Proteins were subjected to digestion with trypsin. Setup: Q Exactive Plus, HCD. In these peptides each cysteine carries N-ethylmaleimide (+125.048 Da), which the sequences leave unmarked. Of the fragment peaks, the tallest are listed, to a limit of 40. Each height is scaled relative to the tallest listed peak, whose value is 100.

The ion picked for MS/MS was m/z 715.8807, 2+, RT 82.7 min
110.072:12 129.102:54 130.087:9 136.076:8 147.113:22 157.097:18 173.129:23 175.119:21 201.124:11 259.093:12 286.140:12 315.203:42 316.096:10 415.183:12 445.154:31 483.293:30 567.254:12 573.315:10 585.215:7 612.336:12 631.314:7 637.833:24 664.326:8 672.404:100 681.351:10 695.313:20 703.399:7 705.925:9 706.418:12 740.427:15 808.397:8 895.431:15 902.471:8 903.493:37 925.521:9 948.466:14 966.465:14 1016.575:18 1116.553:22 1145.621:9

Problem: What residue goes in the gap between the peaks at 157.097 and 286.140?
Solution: The gap comes to 129.043. The residue that fits is glutamate (E), residue mass 129.043.

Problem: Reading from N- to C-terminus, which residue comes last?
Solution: K, lysine.

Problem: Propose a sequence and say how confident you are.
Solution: GVEELYKEPAPAK, probability 0.99

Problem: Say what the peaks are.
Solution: 147.11 is y1 +K, 315.20 is y3 +PA, 483.29 is y5 +PA, 612.34 is y6 +E, 740.43 is y7 +K, 903.49 is y8 +Y, 1016.58 is y9 +L, 1145.62 is y10 +E, 573.32 is y10++, 637.83 is y11++ +E, 157.10 is b2 +GV, 286.14 is b3 +E, 415.18 is b4 +E, 948.47 is b8, 1116.55 is b10 +PA, 130.09 is y1-NH3, 201.12 is y2-NH3, 129.10 is a2, 259.09 is internal EE, 136.08 is Y immonium
Likely also present: EWM(+15.99)ASIQAM(+15.99)SSR (2+), giving 175.12 is y1, 567.25 is y5, 695.31 is y6, 808.40 is y7, 895.43 is y8, 966.47 is y9